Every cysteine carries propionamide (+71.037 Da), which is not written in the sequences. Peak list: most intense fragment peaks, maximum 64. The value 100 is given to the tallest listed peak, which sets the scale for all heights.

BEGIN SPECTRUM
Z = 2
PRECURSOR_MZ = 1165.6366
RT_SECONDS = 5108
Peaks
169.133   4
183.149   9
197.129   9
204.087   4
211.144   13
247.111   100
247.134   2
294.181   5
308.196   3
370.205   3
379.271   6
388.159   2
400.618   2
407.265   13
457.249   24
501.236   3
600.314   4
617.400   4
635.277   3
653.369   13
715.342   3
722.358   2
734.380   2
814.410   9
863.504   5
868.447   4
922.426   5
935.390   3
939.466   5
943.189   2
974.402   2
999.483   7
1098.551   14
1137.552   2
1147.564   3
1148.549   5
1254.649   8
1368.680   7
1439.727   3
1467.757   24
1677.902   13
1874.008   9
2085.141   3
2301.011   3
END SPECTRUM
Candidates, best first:
#1 YSHLVDVGQVGVNVPIPVPLPM (99%)
Mods: none
Elemental formula: C108H172N26O29S
Theoretical neutral mass: 2329.2504 Da
Bonds covered: 13 of 21
Neutral mass: 2329.259 Da
Specificity: one end was not made by the enzyme
Order taken from the database: Y1-H3, G8-Q9, G11-V12, P15-I16, P17-V18, P19-L20, P21-M22
Matched peaks:
- y2, 247.111
- y4, 457.249
- y6, 653.369
- y8, 863.504
- b3, 388.159
- b4, 501.236
- b5, 600.314
- b6, 715.342
- b7, 814.410
- b9, 999.483
- b10, 1098.551
- b12, 1254.649
- b13, 1368.680
- b14, 1467.757
- b14(2+), 734.380
- b16, 1677.902
- b18, 1874.008
- b11-18, 1137.552
- int. VP-28, 169.133
- int. PI-28, 183.149
- int. VP, 197.129
- int. PI, 211.144
- int. PVP, 294.181
- int. PIP, 308.196
- int. VGVN, 370.205
- int. VPIP, 407.265
- int. PIPVPL, 617.400

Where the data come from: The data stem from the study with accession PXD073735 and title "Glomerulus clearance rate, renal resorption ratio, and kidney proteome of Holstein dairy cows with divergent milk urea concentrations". Sampled organism(s): Bos taurus. Sample details: strain: German Holstein; material: kidney cortex and medulla; medium: total mixed ration, 15% crude protein. Protein cleavage by trypsin. Analysis was carried out on Q Exactive HF.